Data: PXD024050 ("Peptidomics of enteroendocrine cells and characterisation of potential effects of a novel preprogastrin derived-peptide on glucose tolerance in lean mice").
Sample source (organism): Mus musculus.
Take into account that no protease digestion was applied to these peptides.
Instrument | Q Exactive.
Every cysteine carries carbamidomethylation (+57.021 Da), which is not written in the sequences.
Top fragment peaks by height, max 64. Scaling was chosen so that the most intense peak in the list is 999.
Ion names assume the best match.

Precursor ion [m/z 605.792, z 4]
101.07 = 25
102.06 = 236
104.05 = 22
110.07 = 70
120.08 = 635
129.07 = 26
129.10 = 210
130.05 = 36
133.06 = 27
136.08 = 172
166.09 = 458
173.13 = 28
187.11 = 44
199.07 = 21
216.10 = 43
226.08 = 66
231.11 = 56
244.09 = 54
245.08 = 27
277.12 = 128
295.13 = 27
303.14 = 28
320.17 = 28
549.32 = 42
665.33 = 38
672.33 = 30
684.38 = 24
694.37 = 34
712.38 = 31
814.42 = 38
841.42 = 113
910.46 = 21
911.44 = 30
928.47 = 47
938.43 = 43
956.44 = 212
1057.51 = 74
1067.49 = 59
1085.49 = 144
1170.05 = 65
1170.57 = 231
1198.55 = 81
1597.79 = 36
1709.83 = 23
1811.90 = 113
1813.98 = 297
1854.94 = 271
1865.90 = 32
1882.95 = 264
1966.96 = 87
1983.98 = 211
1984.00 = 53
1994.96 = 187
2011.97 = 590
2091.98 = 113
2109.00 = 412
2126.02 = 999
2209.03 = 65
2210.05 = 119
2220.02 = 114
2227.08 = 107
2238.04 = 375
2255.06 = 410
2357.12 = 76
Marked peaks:
166.09: y1
295.13: y2
320.17: b2
712.38: b5
841.42: b6
956.44: b7
1085.49: b8
1811.90: b14
1882.95: b15
2011.97: b16
2126.02: b17
2255.06: b18
277.12: y2-H2O
303.14: b2-NH3
694.37: b5-H2O
938.43: b7-H2O
1865.90: b15-NH3
1994.96: b16-NH3
2109.00: b17-NH3
2238.04: b18-NH3
684.38: a5
1854.94: a15
1984.00: a16
2227.08: a18
216.10: internal TN
226.08: internal EN-H2O
244.09: internal EN
245.08: internal ED
102.06: imm(E)
120.08: imm(F)
136.08: imm(Y)
Best candidate: YRTKYEDEINKRTNAENEF
How sure: very high
Modified residues: none | Theoretical neutral mass: 2419.1404 Da | Intensity explained: 72% | Bonds covered: 10 of 18 | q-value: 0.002 | Protein match: Keratin, type II cytoskeletal 1 (Krt1, P04104) | Organism: Mus musculus | Order taken from the database: Y1-R2, T3-Y5, I9-N14